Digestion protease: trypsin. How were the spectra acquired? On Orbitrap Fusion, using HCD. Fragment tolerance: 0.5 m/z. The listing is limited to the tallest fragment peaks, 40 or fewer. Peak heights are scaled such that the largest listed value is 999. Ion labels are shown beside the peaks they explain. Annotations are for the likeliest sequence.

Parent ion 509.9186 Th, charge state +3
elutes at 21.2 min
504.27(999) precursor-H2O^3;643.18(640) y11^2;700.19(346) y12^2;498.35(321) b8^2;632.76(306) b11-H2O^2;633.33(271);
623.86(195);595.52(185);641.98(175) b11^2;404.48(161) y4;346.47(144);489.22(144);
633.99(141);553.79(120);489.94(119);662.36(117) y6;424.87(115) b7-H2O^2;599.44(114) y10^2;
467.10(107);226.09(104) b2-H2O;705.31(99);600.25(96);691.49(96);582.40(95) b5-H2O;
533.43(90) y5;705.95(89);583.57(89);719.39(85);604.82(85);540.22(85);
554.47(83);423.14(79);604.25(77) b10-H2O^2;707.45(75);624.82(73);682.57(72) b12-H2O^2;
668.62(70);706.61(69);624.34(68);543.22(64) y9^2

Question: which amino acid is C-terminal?
Lysine, written K.

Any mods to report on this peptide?
Negative.

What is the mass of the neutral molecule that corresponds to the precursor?
1526.734 Da, from (m/z − 1.00728) × 3.

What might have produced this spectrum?
1. ENSLRHEEETGVK [0.99]

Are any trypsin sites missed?
1, on the C-terminal side of R5.